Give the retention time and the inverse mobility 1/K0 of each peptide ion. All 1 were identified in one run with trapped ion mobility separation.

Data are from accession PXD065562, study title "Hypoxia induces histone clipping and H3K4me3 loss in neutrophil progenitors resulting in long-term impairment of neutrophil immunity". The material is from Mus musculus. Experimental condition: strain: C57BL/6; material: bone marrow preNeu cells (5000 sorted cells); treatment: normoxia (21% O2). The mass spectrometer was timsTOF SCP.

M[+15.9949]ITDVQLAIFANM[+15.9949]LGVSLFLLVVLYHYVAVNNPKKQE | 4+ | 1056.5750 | 31.7 min | 1.280